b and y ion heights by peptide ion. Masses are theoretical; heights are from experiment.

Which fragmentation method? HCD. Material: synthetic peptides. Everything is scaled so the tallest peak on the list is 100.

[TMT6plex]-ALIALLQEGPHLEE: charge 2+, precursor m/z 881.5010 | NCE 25
301.207=7.0 b1, 390.187=1.0 y3, 414.291=10.0 b2, 527.246=4.0 y4, 527.375=13.0 b3, 598.413=9.0 b4, 624.299=14.0 y5, 681.320=28.0 y6, 686.911=85.0 b11++, 711.497=12.0 b5,
743.453=95.0 b12++, 807.974=100.0 b13++, 810.363=7.0 y7, 824.581=13.0 b6, 938.421=5.0 y8, 952.639=8.0 b7, 1051.505=4.0 y9, 1081.682=16.0 b8, 1138.703=7.0 b9, 1164.589=3.0 y10,
1235.627=5.0 y11, 1348.711=3.0 y12, 1461.795=2.0 y13

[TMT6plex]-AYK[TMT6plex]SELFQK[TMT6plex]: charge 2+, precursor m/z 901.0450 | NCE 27
301.207=37.0 b1, 376.276=100.0 y1, 464.271=22.0 b2, 504.334=45.0 y2, 651.403=37.0 y3, 669.413=18.0 y7++, 713.411=38.0 b8++, 750.945=87.0 y8++, 764.487=52.0 y4, 821.529=54.0 b3,
893.529=53.0 y5, 980.561=44.0 y6, 1037.603=57.0 b5, 1150.687=35.0 b6, 1297.756=31.0 b7, 1337.819=19.0 y7, 1425.814=31.0 b8, 1500.883=17.0 y8

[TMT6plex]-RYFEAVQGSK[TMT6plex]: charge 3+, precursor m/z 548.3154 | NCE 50
193.639=40.0 b1++, 232.158=10.0 y2++, 275.171=16.0 b2++, 348.705=19.0 b3++, 376.276=67.0 y1, 386.271=37.0 b1, 413.226=100.0 b4++, 448.745=17.0 b5++, 463.308=32.0 y2, 498.279=3.0 b6++,
520.329=74.0 y3, 549.335=9.0 b2, 648.388=19.0 y4, 696.403=20.0 b3, 747.456=4.0 y5, 818.493=2.0 y6, 825.446=90.0 b4, 896.483=23.0 b5, 995.551=4.0 b6

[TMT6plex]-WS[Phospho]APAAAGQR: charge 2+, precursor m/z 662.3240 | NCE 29
175.119=43.0 y1, 303.178=3.0 y2, 360.199=13.0 y3, 416.250=54.0 b1, 431.236=9.0 y4, 502.273=8.0 y5, 573.310=4.0 y6, 583.248=21.0 b2, 654.285=14.0 b3, 670.363=97.0 y7,
741.400=100.0 y8, 822.375=8.0 b5, 893.412=11.0 b6, 908.399=6.0 y9, 964.449=10.0 b7, 1021.471=4.0 b8, 1149.529=6.0 b9

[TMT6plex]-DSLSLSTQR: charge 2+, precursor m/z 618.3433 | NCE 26
175.119=100.0 y1, 303.178=10.0 y2, 345.197=81.0 b1, 404.225=13.0 y3, 432.229=26.0 b2, 491.257=16.0 y4, 545.313=33.0 b3, 604.341=20.0 y5, 632.345=43.0 b4, 691.373=26.0 y6,
745.429=51.0 b5, 804.457=23.0 y7, 832.461=47.0 b6, 891.489=65.0 y8, 933.509=24.0 b7, 1061.568=33.0 b8

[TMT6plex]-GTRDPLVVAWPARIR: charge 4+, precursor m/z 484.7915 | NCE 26
306.701=0.6 y5++, 330.187=11.6 b4++, 484.790=100.0 b7++, 534.327=1.2 y9++, 569.843=1.8 b9++, 639.396=3.7 y11++

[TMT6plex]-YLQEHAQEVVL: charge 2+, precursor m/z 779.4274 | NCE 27
231.170=1.0 y2, 450.742=5.0 b5++, 486.261=6.0 b6++, 550.290=19.0 b7++, 614.812=85.0 b8++, 634.376=1.0 b3, 664.346=100.0 b9++, 713.880=49.0 b10++, 763.419=3.0 b4, 900.478=4.0 b5,
971.515=4.0 b6

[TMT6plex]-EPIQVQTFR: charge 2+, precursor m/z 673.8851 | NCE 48
175.119=62.0 y1, 322.187=18.0 y2, 359.213=100.0 b1, 423.235=9.0 y3, 456.266=50.0 b2, 551.294=7.0 y4, 569.350=53.0 b3, 650.362=8.0 y5, 697.408=40.0 b4, 778.421=7.0 y6,
796.477=5.0 b5, 891.505=3.0 y7, 924.535=1.0 b6, 988.557=14.0 y8

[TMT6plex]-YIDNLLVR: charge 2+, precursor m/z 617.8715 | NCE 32
175.119=60.0 y1, 274.187=4.0 y2, 387.271=5.0 y3, 393.234=25.0 b1, 506.318=10.0 b2, 614.398=100.0 y5, 621.345=97.0 b3, 729.425=13.0 y6, 735.387=37.0 b4, 842.509=23.0 y7,
848.472=50.0 b5, 961.556=39.0 b6, 1060.624=26.0 b7

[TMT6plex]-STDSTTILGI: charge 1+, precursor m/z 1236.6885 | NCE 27
317.202=4.0 b1, 418.250=4.0 b2, 533.277=37.0 b3, 620.309=9.0 b4, 721.357=16.0 b5, 822.404=40.0 b6, 935.488=95.0 b7, 1048.572=100.0 b8, 1105.594=25.0 b9

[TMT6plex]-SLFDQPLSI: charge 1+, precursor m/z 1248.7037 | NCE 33
219.134=2.0 y2, 317.202=13.0 b1, 429.271=5.0 y4, 430.286=18.0 b2, 577.355=13.0 b3, 692.382=100.0 b4, 820.440=54.0 b5, 917.493=8.0 b6, 1030.577=10.0 b7, 1117.609=7.0 b8

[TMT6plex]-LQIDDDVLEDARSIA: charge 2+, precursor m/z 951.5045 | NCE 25
343.254=19.0 b1, 471.313=11.0 b2, 517.309=100.0 y5, 584.397=7.0 b3, 632.336=9.0 y6, 699.424=31.0 b4, 761.379=5.0 y7, 806.923=26.0 b12++, 814.451=26.0 b5, 906.981=31.0 b14++,
929.478=39.0 b6, 973.531=28.0 y9, 1028.546=9.0 b7, 1088.558=22.0 y10, 1141.630=7.0 b8, 1203.585=21.0 y11, 1270.673=9.0 b9, 1318.612=5.0 y12, 1385.700=55.0 b10

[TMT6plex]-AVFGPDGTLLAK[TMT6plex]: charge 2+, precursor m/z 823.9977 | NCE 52
301.207=100.0 b1, 376.276=13.0 y1, 400.276=36.0 b2, 447.313=10.0 y2, 547.344=9.0 b3, 560.397=4.0 y3, 604.366=7.0 b4, 673.481=1.0 y4, 816.445=3.0 b6, 873.467=2.0 b7

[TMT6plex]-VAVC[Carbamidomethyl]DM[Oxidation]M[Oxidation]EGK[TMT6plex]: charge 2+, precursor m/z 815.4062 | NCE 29
329.239=34.0 b1, 376.276=4.0 y1, 400.276=25.0 b2, 433.297=25.0 y2, 499.344=24.0 b3, 562.340=4.0 y3, 566.238=1.0 y7++, 651.290=2.0 y9++, 659.375=10.0 b4, 774.402=100.0 b5,
856.411=23.0 y5, 921.437=5.0 b6, 971.438=7.0 y6, 1068.473=2.0 b7, 1131.468=15.0 y7, 1197.515=6.0 b8, 1230.537=8.0 y8, 1301.574=17.0 y9